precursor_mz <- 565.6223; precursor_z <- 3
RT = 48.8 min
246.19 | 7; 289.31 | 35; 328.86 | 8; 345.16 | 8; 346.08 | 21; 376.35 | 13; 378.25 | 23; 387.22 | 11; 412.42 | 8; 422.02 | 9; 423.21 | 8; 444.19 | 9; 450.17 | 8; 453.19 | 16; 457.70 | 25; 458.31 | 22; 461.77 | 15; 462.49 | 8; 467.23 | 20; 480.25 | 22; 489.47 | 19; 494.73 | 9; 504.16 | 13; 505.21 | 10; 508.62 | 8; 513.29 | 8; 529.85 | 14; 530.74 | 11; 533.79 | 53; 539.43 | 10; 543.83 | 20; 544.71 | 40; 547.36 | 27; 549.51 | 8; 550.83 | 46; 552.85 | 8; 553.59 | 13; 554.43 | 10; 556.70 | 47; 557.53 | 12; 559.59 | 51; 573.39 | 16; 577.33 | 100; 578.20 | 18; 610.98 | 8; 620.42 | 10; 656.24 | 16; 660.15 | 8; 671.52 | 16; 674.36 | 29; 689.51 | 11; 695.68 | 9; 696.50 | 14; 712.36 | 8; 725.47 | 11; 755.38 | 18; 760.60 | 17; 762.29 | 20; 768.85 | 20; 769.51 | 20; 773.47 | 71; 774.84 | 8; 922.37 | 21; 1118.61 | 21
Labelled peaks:
| m/z | ion |
|---|---|
| 246.19 | y2 |
| 480.25 | y4 |
| 577.33 | y5 |
| 289.31 | y5++ |
| 762.29 | y7 |
| 922.37 | y8 |
| 461.77 | y8++ |
| 345.16 | b1 |
| 444.19 | b2 |
| 573.39 | b3 |
| 674.36 | b4 |
| 773.47 | b5 |
| 467.23 | b6++ |
| 1118.61 | b8 |
| 725.47 | b11++ |
| 755.38 | b5-H2O |
| 458.31 | b6-H2O++ |
| 550.83 | b8-H2O++ |
| 578.20 | y5 isotope |
Sequence: [TMT6plex]-DVETVC[Carbamidomethyl]GQPPHAR
Est. probability: 99%
Other candidates: none
Modifications: a TMT 6/10/11-plex tag on the N-terminus and carbamidomethylation on C6; Formula: C68[13C]4H116N21[15N]O23S; Mass error: +2.5 ppm; Bonds covered: 9 of 12; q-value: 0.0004; From protein: Membrane-associated protein (PAPYR_1043, A0ABQ8UVC9); Residues whose order the peaks leave open: G7-Q8, P10-H11, A12-R13

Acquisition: The sample is from Paratrimastix pyriformis. Sample details: material: cells; tmt channels: differential centrifugation subcellular fractions (LOPIT). The protease here was trypsin. Fragment spectra were generated by CID and measured on Orbitrap Fusion. Fragment masses are of low resolution, good to about 0.5 m/z.